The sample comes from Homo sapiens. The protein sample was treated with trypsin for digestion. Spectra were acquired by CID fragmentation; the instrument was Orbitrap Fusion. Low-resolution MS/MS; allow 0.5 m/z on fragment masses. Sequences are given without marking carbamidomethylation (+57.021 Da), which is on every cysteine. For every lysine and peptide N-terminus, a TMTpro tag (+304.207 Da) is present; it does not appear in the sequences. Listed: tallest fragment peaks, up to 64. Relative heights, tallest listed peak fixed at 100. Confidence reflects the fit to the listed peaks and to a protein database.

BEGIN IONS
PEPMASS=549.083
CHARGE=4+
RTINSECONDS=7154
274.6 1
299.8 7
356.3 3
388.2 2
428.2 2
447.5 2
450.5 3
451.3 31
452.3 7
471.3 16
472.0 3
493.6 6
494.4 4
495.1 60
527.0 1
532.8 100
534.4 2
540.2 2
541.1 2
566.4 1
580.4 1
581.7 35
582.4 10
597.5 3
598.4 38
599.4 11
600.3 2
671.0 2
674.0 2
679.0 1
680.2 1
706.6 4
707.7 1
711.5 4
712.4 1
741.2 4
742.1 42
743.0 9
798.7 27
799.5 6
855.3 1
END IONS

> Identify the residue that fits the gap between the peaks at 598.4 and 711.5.
Taking the difference yields 113.1, in agreement with leucine or isoleucine (L/I), residue mass 113.1.

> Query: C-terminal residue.
Lysine, i.e. K.

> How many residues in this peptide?
A total of 11 residues.

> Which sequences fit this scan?
FKTPEEAALFK
Reliability: confident

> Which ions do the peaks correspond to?
y_2^2 at 299.8, y_3^2 at 356.3, y_1 at 451.3, b_3^2 at 493.6, y_10^3 at 581.7, b_5-H2O^2 at 597.5, y_2 at 598.4, y_2 13C at 599.4, b_6^2 at 671.0, b_7^2 at 706.6, y_3 at 711.5, y_3 13C at 712.4, b_8^2 at 742.1, b_9^2 at 798.7

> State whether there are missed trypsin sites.
1 left uncut: after K2.

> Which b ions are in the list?
b3, b6, b7, b8 and b9.

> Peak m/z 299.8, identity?
Ion y_2^2 is the peak at m/z 299.8: the last 2 residues (FK), charge 2+.

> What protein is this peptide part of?
E3 SUMO-protein ligase RanBP2 (RANBP2, P49792), residues 1285 to 1295.